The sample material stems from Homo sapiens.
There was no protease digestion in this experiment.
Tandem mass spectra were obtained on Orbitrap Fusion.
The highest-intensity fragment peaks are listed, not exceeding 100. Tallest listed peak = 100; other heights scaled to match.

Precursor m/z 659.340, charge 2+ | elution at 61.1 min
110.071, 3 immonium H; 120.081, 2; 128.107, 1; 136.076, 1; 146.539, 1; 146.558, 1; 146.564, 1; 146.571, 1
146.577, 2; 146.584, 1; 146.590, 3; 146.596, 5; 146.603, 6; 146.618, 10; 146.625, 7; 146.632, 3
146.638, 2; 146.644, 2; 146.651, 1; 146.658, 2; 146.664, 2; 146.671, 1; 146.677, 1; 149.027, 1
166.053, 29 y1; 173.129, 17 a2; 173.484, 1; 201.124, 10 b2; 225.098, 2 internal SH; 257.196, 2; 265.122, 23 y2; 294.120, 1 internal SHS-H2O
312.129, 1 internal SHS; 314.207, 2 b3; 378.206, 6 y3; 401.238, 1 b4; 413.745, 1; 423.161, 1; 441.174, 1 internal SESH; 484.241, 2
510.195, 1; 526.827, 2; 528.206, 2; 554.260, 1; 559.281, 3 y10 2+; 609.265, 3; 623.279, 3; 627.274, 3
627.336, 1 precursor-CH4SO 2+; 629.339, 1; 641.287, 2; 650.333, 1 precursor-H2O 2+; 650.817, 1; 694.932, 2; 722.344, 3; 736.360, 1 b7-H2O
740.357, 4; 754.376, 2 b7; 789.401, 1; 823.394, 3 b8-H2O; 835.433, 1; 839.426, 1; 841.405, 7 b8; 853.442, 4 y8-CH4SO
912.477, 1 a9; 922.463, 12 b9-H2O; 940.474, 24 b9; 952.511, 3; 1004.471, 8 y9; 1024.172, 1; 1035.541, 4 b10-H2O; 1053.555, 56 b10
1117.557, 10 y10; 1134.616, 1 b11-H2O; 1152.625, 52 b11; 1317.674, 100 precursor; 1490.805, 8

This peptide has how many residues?
Residue count: 12.

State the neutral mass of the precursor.
Take the m/z, subtract 1.00728, multiply what remains by 2, and you get 1316.665 Da.

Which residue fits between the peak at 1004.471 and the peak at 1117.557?
Peak-to-peak difference 113.086; matches leucine or isoleucine (L/I), residue mass 113.084.

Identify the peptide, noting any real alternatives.
SILSESHSVIVM(+15.99), probability 99%

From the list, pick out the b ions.
b2, b3, b4, b7, b8, b9, b10 and b11.

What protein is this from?
Pro-neuregulin-1, membrane-bound isoform (NRG1, Q02297), residues 362 to 373.

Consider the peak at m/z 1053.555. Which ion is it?
Identity of m/z 1053.555: b10 - the first 10 residues (SILSESHSVI), charge 1+.